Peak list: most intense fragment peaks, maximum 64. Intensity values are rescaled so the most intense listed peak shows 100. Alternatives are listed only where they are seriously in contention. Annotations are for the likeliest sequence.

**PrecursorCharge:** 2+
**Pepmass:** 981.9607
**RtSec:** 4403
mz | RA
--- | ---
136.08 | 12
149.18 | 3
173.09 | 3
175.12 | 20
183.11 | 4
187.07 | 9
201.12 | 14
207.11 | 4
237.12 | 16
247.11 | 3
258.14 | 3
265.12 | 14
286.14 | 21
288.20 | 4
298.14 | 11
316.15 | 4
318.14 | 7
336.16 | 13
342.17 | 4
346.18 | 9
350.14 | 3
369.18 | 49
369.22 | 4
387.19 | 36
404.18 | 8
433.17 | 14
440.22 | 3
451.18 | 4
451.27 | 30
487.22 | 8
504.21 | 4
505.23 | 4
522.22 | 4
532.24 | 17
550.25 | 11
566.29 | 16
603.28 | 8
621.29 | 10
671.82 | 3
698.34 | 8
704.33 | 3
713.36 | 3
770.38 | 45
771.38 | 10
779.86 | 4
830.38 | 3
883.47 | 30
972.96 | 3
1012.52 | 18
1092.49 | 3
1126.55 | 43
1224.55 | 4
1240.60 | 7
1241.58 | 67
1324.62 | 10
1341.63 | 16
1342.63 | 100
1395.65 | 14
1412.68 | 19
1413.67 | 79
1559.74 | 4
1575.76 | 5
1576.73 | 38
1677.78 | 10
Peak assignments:
175.12 → y1
288.20 → y2
451.27 → y3
566.29 → y4
713.36 → y5
770.38 → y6
883.47 → y7
1012.52 → y8
1126.55 → y9
1241.58 → y10
1342.63 → y11
671.82 → y11(2+)
1413.67 → y12
1576.73 → y13
1677.78 → y14
187.07 → b2
286.14 → b3
387.19 → b4
550.25 → b5
621.29 → b6
1224.55 → y10-NH3
1324.62 → y11-H2O
1395.65 → y12-H2O
698.34 → y12-H2O(2+)
779.86 → y13-H2O(2+)
830.38 → y14-H2O(2+)
369.18 → b4-H2O
532.24 → b5-H2O
603.28 → b6-H2O
704.33 → b7-H2O
258.14 → a3
972.96 → p-H2O(2+)
173.09 → internal AT
183.11 → internal VT-H2O
201.12 → internal VT
237.12 → internal TY-CO
247.11 → internal TY-H2O
265.12 → internal TY
298.14 → internal DVT-H2O
316.15 → internal DVT
318.14 → internal TYA-H2O
336.16 → internal TYA
451.18 → internal YATN(deam)
136.08 → immonium Y
Proposed sequence: ADVTYATN(deam)NELGFDYLR
Match confidence: high
Calculated monoisotopic mass: 1961.9007 Da
Mass error: +3.1 ppm
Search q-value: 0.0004

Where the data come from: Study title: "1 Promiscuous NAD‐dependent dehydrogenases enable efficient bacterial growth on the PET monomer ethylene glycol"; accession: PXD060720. Taxonomy: Paracoccus denitrificans SD1. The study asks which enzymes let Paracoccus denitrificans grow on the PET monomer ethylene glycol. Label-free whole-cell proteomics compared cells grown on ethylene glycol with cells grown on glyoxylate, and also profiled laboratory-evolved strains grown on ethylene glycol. Digestion of the proteins employed trypsin. The mass spectrometer used was Orbitrap Exploris 480, with HCD as the fragmentation method.